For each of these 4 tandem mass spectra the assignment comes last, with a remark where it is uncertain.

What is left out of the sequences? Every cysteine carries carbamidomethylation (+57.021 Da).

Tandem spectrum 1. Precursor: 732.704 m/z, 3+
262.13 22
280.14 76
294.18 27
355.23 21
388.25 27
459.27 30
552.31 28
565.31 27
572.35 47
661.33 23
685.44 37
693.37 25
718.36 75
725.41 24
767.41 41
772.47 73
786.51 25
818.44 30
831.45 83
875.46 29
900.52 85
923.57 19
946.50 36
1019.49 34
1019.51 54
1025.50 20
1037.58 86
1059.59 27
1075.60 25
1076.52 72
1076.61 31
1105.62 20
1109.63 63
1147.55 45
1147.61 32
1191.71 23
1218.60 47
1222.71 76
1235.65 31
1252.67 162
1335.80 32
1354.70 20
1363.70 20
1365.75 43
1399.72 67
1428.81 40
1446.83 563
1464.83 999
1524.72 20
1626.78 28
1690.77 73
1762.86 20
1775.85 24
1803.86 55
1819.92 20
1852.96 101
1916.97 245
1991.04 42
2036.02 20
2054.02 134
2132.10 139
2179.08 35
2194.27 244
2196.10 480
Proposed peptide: AAHPNLNLFAAGHDGGM(ox)IVFK
Estimated probability: 99%
Mods: oxidation on M17
Bond coverage: 14 of 20
Source protein: Coatomer subunit alpha (Copa, Q8CIE6)
Protein's organism: Mus musculus
Termini: one end was not made by the enzyme
Marked peaks: 294.18 -> y2; 767.41 -> y7; 1019.49 -> y9; 1076.52 -> y10; 1147.55 -> y11; 1218.60 -> y12; 1819.92 -> y17; 1916.97 -> y18; 2054.02 -> y19; 280.14 -> b3; 718.36 -> b7; 831.45 -> b8; 1690.77 -> b17; 1803.86 -> b18; 1025.50 -> b20^2+; 693.37 -> y6-17; 818.44 -> y8-64; 1852.96 -> y18-64; 2036.02 -> y19-18; 262.13 -> b3-18; 1626.78 -> b17-64; 1775.85 -> a18; 2196.10 -> prec; 552.31 -> internal-PNLNL

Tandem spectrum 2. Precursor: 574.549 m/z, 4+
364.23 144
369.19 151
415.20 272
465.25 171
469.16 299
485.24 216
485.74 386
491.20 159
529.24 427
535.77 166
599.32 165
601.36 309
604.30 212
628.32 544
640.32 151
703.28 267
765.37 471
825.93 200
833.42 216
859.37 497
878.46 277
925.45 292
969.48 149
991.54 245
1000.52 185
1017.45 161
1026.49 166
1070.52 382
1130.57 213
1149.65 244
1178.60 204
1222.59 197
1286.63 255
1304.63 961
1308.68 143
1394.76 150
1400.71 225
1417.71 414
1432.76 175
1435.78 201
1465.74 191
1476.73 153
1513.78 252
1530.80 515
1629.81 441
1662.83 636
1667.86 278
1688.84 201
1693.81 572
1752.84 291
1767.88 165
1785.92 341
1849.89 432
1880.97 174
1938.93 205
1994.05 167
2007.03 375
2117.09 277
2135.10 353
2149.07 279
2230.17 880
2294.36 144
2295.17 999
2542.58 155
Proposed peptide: PGM(ox)LNVHLLPHTHDDVGWLK
Estimated probability: 65%
Alternatives: P(ox)GMLNVHLLPHTHDDVGWLK, probability 35%
The site of the modification is ambiguous.
Source protein: Lysosomal alpha-mannosidase (Man2b1, O09159)
Protein's organism: Mus musculus
Marked peaks (top candidate): 969.48 -> y8; 485.24 -> y8^2+; 1070.52 -> y9; 535.77 -> y9^2+; 604.30 -> y10^2+; 1304.63 -> y11; 1417.71 -> y12; 1530.80 -> y13; 1667.86 -> y14; 1880.97 -> y16; 1994.05 -> y17; 415.20 -> b4; 529.24 -> b5; 628.32 -> b6; 765.37 -> b7; 878.46 -> b8; 991.54 -> b9; 1693.81 -> b15; 1849.89 -> b17; 925.45 -> b17^2+; 2149.07 -> b19; 1286.63 -> y11-18; 1513.78 -> y13-17; 825.93 -> y14-17^2+; 465.25 -> b5-64; 1308.68 -> b12-18; 1629.81 -> b15-64; 2295.17 -> prec; 364.23 -> internal-HLL; 469.16 -> internal-THDD; 491.20 -> internal-HTHD; 703.28 -> internal-PHTHDD

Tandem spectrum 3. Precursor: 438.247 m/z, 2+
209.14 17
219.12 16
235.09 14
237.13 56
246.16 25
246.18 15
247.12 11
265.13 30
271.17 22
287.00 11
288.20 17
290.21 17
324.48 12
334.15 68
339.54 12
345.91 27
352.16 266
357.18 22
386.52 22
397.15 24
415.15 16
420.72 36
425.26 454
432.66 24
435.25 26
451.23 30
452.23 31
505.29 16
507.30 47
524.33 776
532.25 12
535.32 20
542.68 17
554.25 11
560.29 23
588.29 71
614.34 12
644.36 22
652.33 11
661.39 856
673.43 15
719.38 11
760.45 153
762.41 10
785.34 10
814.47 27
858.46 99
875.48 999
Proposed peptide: DVHVHLR
Estimated probability: 99%
Mods: none
Bond coverage: 5 of 6
Source protein: Multifunctional protein CAD (Cad, B2RQC6)
Protein's organism: Mus musculus
Termini: one end was not made by the enzyme
Marked peaks: 288.20 -> y2; 425.26 -> y3; 524.33 -> y4; 661.39 -> y5; 760.45 -> y6; 352.16 -> b3; 451.23 -> b4; 588.29 -> b5; 271.17 -> y2-17; 507.30 -> y4-17; 644.36 -> y5-17; 334.15 -> b3-18; 560.29 -> a5; 875.48 -> prec; 209.14 -> internal-VH-28; 237.13 -> internal-VH

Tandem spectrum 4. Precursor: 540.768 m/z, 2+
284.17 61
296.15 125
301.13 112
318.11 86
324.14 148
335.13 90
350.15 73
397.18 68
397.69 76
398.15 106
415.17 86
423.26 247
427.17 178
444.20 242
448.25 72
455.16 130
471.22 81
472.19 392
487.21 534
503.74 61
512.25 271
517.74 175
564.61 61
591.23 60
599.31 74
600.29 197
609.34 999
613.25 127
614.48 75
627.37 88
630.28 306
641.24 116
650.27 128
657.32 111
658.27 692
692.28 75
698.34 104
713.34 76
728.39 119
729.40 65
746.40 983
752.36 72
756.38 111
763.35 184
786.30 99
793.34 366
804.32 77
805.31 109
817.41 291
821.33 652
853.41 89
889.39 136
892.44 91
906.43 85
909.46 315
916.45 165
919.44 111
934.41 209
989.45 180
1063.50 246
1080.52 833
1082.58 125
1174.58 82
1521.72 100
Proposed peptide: GNYHWYLK
Estimated probability: 99%
Mods: none
Bond coverage: 7 of 7
Source protein: Elongator complex protein 1 (Elp1, Q7TT37)
Protein's organism: Mus musculus
Termini: one end was not made by the enzyme
Marked peaks: 423.26 -> y3; 609.34 -> y4; 746.40 -> y5; 909.46 -> y6; 512.25 -> y7^2+; 335.13 -> b3; 472.19 -> b4; 658.27 -> b5; 821.33 -> b6; 934.41 -> b7; 892.44 -> y6-17; 503.74 -> y7-17^2+; 318.11 -> b3-17; 455.16 -> b4-17; 641.24 -> b5-17; 444.20 -> a4; 630.28 -> a5; 793.34 -> a6; 1080.52 -> prec; 296.15 -> internal-HW-28; 301.13 -> internal-YH; 324.14 -> internal-HW; 350.15 -> internal-WY; 415.17 -> internal-NYH; 487.21 -> internal-YHW; 600.29 -> internal-HWYL; 650.27 -> internal-YHWY

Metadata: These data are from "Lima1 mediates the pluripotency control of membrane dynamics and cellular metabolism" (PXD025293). Sample organism: Mus musculus. Proximity-biotinylated lysates (1 mg) digested with LysC/trypsin; biotinylated peptides enriched with anti-biotin antibody beads; C18 Stage tips; nanoElute C18 90 min gradient; timsTOF Pro positive mode PASEF. Cleavage enzyme: trypsin. Data were collected on timsTOF Pro. Note that fragments of known charge are reported as if singly charged.